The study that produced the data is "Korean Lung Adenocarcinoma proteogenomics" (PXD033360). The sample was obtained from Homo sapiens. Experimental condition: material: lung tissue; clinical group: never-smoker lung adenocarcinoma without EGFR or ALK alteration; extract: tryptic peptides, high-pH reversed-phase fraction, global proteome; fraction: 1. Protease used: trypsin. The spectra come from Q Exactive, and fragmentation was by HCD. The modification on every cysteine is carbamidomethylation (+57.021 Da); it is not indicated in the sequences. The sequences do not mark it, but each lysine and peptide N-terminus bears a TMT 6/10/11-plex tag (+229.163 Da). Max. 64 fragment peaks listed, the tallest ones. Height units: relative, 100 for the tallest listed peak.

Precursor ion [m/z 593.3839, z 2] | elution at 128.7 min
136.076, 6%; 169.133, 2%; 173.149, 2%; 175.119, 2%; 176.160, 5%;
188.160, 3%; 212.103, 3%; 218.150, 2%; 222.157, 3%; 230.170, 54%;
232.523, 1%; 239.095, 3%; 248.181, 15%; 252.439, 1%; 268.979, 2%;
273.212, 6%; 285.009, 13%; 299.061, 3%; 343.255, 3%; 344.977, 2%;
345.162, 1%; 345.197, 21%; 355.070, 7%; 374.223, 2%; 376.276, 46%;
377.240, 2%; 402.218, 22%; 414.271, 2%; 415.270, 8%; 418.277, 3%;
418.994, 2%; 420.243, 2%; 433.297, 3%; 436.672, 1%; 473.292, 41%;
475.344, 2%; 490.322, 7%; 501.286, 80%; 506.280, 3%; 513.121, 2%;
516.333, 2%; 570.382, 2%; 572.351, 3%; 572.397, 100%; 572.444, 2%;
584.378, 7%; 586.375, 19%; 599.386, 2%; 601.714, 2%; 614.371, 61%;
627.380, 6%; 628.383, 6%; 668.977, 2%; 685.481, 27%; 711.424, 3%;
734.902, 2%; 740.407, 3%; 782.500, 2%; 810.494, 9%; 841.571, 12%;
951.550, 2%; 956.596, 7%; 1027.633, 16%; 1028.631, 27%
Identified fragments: y1 (376.276), y2 (475.344), y3 (572.397), y4 (685.481), y6 (841.571), b1 (345.197), b2 (402.218), b3 (501.286), b4 (614.371), b5 (711.424), b6 (810.494), a2 (374.223), a3 (473.292), a4 (586.375), a6 (782.500), precursor-18^2 (584.378), cleaved tag (230.170)
Leading candidate: DGVLPVK [99%]
Modified residues: only the fixed ones | Molecular formula: C49[13C]8H98N10[15N]2O14 | Calculated monoisotopic mass: 1184.7535 Da | Precursor mass error: -0.2 ppm | Share of listed intensity explained: 71% | Cleavages seen: 6 of 6 | Protein match: Rab3 GTPase-activating protein non-catalytic subunit (RAB3GAP2, Q9H2M9) | Location: 705-711 | Neutral mass: 1184.753 Da | Residues the ladder does not order: none